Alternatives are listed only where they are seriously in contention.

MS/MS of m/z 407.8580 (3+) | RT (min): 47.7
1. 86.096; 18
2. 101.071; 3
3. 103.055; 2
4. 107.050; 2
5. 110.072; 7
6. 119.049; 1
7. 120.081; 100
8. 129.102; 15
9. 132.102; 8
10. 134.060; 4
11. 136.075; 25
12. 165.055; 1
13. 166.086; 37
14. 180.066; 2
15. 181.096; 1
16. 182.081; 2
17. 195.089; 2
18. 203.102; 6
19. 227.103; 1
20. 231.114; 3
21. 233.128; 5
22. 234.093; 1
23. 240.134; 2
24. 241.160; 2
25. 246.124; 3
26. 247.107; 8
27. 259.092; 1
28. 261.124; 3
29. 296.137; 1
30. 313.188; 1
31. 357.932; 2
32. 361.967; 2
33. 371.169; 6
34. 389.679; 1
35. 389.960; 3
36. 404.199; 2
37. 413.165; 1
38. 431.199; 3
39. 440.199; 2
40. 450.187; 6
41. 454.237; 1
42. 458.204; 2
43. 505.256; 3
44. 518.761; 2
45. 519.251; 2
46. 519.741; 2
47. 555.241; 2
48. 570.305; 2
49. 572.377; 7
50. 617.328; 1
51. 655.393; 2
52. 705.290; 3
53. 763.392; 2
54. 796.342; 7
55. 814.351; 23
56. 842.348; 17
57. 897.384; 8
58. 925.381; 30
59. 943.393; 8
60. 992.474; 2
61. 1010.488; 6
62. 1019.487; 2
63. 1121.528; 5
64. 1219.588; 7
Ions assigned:
m/z 166.09: y1
m/z 404.20: b3
m/z 705.29: b6
m/z 842.35: b7
m/z 943.39: b8
m/z 240.13: b2-NH3
m/z 120.08: b2-H2O(2+)
m/z 413.17: b7-NH3(2+)
m/z 925.38: b8-H2O
m/z 519.74: b9-H2O(2+)
m/z 814.35: a7
m/z 195.09: internal-GH
m/z 296.14: internal-GHT
m/z 86.10: Imm-L/I
m/z 101.07: Imm-Q
m/z 110.07: Imm-H
Peptide candidates:
1. KQM[Oxidation]EDGHTLF, 99%
Modified residues: oxidation on M3; Chemical formula: C52H80N14O18S; Theoretical neutral mass: 1220.5496 Da; Matched intensity: 58%; Bond coverage: 5 of 9; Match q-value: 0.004; Protein match: E3 ubiquitin-protein ligase UHRF1 (UHRF1, Q96T88); Protein positions: 50-59; Species: Homo sapiens; Stretches of unproven order: K1-M3, E4-G6

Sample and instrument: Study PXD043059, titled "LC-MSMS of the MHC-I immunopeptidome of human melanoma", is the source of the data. Sample source (organism): Homo sapiens. The sample: extract: MHC class I immunoprecipitated peptides. A protease was not used on the sample before the peptides were measured. Run on orbitrap.